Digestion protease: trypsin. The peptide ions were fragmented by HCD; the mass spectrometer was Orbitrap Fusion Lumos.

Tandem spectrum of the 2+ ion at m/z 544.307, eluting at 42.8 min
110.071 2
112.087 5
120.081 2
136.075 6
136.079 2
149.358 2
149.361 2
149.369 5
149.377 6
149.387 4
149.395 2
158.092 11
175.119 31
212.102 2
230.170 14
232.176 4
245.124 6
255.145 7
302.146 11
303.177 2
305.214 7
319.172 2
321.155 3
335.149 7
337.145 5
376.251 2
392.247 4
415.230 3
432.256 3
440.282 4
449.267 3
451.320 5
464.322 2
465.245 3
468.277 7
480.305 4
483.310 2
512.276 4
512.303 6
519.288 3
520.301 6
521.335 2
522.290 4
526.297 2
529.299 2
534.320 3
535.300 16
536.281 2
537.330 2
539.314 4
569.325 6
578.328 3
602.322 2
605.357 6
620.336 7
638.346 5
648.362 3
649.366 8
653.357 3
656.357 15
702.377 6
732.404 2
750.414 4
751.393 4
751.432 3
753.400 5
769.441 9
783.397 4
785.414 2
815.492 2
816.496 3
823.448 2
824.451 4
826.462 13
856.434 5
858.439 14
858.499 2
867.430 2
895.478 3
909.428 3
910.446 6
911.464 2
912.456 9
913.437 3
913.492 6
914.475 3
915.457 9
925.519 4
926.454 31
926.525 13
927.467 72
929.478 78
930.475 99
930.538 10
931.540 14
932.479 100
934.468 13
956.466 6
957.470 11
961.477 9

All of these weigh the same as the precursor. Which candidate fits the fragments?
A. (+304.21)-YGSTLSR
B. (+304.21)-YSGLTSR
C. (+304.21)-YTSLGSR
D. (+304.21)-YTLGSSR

Choose C, (+304.21)-YTSLGSR. How many b and y ions match? 5 for A, 5 for B, 11 for C and 7 for D.

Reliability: 0.99
Identified fragments:
175.12,y1
535.30,parent-H2O++
656.36,b3
826.46,b5
158.09,y1-NH3
302.15,y3-NH3
769.44,b4
620.34,y6
468.28,b1
305.21,cleaved tag
136.08,imm Y
569.33,b2
245.12,y2-NH3
913.49,b6
112.09,imm R-NH3
638.35,b3-H2O
440.28,a1
895.48,b6-H2O
751.43,b4-H2O
415.23,y4-NH3
519.29,y5
432.26,y4
319.17,y3
602.32,y6-H2O